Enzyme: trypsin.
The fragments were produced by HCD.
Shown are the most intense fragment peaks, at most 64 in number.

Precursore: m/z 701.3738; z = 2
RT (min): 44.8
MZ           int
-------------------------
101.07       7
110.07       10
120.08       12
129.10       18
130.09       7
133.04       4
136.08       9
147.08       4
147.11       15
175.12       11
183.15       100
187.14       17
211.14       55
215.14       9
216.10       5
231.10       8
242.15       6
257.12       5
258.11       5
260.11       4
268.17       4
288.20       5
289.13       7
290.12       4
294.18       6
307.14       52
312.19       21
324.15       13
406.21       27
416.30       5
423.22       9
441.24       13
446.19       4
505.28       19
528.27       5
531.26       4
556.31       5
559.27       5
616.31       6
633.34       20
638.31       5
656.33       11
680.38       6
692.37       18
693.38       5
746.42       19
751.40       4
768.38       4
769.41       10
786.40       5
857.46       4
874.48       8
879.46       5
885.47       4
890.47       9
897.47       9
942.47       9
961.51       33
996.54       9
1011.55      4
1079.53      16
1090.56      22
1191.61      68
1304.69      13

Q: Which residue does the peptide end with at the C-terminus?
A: Lysine, written K.

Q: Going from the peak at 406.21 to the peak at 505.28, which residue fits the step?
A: The residue matching the gap of 99.07 is valine (V), residue mass 99.07.

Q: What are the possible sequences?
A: PLTESQIQVVC(cam)K (near certain)

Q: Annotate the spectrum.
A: imm. Q = 101.07, y1-H2O = 129.10, y1-NH3 = 130.09, imm. C(cam) = 133.04, y1 = 147.11, a2 = 183.15, internal-LT-CO = 187.14, b2 = 211.14, internal-LT = 215.14, internal-SQ = 216.10, internal-TE = 231.10, internal-QI = 242.15, internal-VC(cam) = 260.11, y2-H2O = 289.13, y2-NH3 = 290.12, b3-H2O = 294.18, y2 = 307.14, b3 = 312.19, y3 = 406.21, b4-H2O = 423.22, b4 = 441.24, internal-TESQ = 446.19, y4 = 505.28, b5 = 528.27, y5-NH3 = 616.31, y5 = 633.34, b6-H2O = 638.31, b6 = 656.33, p-H2O²⁺ = 692.37, y6 = 746.42, b7-H2O = 751.40, b7 = 769.41, y7-NH3 = 857.46, y7 = 874.48, b8-H2O = 879.46, b8 = 897.47, y8 = 961.51, b9 = 996.54, y9 = 1090.56, y10 = 1191.61, y11 = 1304.69

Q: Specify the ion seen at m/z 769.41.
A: At m/z 769.41 the ion is b7, which denotes the first 7 residues (PLTESQI), charge 1+.

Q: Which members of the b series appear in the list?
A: b2, b3, b4, b5, b6, b7, b8 and b9.